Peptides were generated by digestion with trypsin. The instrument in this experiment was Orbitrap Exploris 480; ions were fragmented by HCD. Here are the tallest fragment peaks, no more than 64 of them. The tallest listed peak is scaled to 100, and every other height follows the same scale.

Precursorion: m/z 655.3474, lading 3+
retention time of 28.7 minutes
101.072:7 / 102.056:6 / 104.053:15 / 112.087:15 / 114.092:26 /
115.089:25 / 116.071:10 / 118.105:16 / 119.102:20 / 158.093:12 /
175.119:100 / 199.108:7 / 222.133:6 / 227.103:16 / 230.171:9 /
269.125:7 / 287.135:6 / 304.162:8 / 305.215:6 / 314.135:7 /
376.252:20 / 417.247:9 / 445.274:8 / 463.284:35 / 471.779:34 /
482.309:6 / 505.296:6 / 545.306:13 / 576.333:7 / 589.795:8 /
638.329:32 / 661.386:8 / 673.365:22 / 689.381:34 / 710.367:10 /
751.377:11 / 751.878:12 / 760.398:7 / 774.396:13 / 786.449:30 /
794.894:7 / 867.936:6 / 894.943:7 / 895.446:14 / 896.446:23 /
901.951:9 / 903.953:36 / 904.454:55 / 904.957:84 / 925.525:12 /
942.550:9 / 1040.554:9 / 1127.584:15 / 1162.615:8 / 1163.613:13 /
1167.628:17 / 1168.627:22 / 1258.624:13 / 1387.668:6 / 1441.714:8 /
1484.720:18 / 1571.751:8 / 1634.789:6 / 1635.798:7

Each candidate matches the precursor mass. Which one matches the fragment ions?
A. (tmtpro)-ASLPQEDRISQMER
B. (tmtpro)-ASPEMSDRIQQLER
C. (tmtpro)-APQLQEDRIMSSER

B

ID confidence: 99%
Matched peaks: 101.072 -> imm(Q) | 102.056 -> imm(E) | 104.053 -> imm(M) | 112.087 -> imm(R-NH3) | 158.093 -> y1-NH3 | 175.119 -> y1 | 199.108 -> int(PE-CO) | 227.103 -> int(PE) | 287.135 -> y2-NH3 | 304.162 -> y2 | 305.215 -> cleaved tag | 314.135 -> int(SPE) | 376.252 -> b1 | 417.247 -> y3 | 445.274 -> b2-H2O | 463.284 -> b2 | 471.779 -> y7²⁺ | 545.306 -> y4 | 589.795 -> b8²⁺ | 638.329 -> y10²⁺ | 661.386 -> a4 | 673.365 -> y5 | 689.381 -> b4 | 710.367 -> b10²⁺ | 751.377 -> y12²⁺ | 751.878 -> y12²⁺ M+1 | 774.396 -> b11²⁺ | 786.449 -> y6 | 794.894 -> y13²⁺ | 925.525 -> y7-NH3 | 942.550 -> y7 | 1040.554 -> y8-NH3 | 1127.584 -> y9-NH3 | 1258.624 -> y10-NH3 | 1387.668 -> y11-NH3 | 1484.720 -> y12-NH3 | 1571.751 -> y13-NH3